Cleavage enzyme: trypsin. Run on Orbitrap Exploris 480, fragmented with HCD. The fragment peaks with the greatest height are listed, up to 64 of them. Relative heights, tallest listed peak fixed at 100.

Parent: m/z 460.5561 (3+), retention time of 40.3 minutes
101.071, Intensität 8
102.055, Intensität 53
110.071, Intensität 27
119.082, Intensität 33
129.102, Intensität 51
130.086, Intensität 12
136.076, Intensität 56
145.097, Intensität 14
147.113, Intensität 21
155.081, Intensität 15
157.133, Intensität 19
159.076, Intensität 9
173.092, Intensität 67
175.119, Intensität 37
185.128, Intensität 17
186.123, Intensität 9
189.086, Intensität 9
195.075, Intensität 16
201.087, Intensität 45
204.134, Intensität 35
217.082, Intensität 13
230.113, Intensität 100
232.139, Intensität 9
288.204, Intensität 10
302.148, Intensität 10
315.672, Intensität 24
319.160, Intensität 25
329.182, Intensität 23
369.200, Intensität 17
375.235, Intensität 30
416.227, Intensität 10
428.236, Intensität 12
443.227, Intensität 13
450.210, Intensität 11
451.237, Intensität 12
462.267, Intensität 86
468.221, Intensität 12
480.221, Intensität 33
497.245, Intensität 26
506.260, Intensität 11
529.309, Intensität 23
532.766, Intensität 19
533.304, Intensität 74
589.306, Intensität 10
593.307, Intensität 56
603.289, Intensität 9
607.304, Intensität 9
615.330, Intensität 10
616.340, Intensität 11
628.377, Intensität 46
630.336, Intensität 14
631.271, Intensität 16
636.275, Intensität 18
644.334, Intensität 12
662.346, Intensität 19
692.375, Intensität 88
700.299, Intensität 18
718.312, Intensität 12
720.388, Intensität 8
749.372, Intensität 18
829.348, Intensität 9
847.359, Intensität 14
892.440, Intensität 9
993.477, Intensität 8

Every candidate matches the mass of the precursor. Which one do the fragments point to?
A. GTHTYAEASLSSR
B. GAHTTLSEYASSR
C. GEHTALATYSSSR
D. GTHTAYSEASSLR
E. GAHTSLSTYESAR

Result: D, GTHTAYSEASSLR. b and y ion matches: 4 for A, 2 for B, 1 for C, 11 for D and 1 for E.

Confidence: 0.99
Peaks accounted for:
102.055 imm E
110.071 imm H
136.076 imm Y
159.076 b2
175.119 y1
288.204 y2
375.235 y3
450.210 b5-18
462.267 y4
468.221 b5
533.304 y5
644.334 y6-18
662.346 y6
700.299 b7-18
718.312 b7
749.372 y7
829.348 b8-18
847.359 b8
Probably mixed in: AELATGDLTHHGR/3 at m/z 459.90, with b2 201.087, y2 232.139, y3 369.200, y4 506.260, y5 607.304, y6 720.388, y8 892.440